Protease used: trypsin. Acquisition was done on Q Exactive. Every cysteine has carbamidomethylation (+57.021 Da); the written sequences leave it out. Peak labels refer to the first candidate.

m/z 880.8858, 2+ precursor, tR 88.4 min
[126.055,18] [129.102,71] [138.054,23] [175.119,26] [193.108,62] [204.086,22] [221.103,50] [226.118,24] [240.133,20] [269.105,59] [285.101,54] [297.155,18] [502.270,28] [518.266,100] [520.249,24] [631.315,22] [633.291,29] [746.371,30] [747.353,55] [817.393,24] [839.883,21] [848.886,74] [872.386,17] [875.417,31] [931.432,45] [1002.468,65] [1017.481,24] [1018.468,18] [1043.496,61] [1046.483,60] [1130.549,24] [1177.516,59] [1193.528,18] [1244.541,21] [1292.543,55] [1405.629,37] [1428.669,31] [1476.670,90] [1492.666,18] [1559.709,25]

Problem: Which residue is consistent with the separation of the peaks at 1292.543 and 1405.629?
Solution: Delta = 113.086; match: leucine or isoleucine (L/I) (residue mass 113.084).

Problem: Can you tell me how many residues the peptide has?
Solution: Peptide length = 15 residues.

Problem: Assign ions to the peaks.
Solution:
  175.119 y(1) +R
  518.266 y(4) +TQN
  633.291 y(5) +D
  746.371 y(6) +I
  875.417 y(7) +E
  1046.483 y(9) +GN
  1177.516 y(10) +M
  1292.543 y(11) +D
  1405.629 y(12) +L
  1476.670 y(13) +A
  285.101 b(2) +HM[Oxidation]
  1559.709 y(14)-CH4SO
  221.103 b(2)-CH4SO
  520.249 b(5)-CH4SO
  848.886 precursor-CH4SO^2

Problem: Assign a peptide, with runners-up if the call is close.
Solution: HM[Oxidation]ALDMGNEIDTQNR
Conf.: confident, 99%

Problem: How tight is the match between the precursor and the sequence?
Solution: The calculated value is m/z 880.8882, and the resulting error is -2.7 ppm.